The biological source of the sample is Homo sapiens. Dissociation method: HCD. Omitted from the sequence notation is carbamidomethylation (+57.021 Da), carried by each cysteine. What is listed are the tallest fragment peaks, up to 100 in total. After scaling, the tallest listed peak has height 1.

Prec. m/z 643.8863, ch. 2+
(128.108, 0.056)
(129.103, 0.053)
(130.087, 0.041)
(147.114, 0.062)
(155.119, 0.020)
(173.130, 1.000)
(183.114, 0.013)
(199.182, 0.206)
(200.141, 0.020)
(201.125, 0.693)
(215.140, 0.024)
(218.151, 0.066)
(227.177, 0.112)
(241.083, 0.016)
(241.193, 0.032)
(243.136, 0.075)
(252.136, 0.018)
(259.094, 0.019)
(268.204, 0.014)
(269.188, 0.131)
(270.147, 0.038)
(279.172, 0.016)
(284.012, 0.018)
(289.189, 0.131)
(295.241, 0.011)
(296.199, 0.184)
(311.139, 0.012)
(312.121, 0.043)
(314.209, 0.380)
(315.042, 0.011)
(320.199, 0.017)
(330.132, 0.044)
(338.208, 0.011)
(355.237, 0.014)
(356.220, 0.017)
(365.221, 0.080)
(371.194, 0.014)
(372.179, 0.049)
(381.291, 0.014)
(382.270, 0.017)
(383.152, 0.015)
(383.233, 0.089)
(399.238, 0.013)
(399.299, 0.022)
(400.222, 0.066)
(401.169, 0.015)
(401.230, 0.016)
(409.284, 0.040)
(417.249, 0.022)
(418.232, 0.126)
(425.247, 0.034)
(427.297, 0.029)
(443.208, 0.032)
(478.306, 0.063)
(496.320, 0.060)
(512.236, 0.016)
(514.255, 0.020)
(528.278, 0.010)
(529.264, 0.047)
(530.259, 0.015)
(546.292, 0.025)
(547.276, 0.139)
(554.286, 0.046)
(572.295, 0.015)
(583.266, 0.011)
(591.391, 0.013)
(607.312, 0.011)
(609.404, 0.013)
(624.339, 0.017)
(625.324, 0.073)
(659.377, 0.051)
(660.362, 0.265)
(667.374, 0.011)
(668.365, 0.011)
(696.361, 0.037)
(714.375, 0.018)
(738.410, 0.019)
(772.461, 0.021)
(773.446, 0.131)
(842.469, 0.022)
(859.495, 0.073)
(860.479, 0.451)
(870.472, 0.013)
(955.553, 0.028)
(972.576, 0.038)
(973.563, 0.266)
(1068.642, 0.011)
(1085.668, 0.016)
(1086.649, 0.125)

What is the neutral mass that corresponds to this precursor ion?
The value is 1285.758 Da, the product of (m/z − 1.00728) and 2.

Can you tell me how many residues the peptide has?
Residues: 12.

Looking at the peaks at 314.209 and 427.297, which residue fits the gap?
For a gap of 113.088, the match is leucine or isoleucine (L/I), with residue mass 113.084.

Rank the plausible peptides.
1) SIILSILEQ[Deamidated]AAK | 0.99

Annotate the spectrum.
173.130 [a2], 201.125 [b2], 860.479 [y8], 314.209 [b3], 973.563 [y9], 660.362 [y6], 199.182 [int(II-28)], 296.199 [b3-18], 547.276 [y5], 289.189 [y3], 773.446 [y7], 418.232 [y4], 1086.649 [y10], 227.177 [int(II)], 243.136 [int(LE)], 218.151 [y2], 400.222 [y4-18], 147.114 [y1], 496.320 [b5-18], 129.103 [y1-18], 372.179 [int(LEQ[Deamidated])], 529.264 [y5-18], 330.132 [int(EQ[Deamidated]A)], 312.121 [int(EQ[Deamidated]A-18)], 130.087 [y1-17], 409.284 [b4-18], 427.297 [b4], 955.553 [y9-18], 215.140 [int(LE-28)], 399.299 [a4], 842.469 [y8-18], 200.141 [y2-18], 259.094 [int(EQ[Deamidated])], 356.220 [int(ILE)], 241.083 [int(EQ[Deamidated]-18)], 401.169 [int(EQ[Deamidated]AA)], 183.114 [b2-18], 609.404 [b6-18], 338.208 [int(ILE-18)], 1068.642 [y10-18]

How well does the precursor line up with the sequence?
Theoretical m/z 643.8819; mass error +6.8 ppm.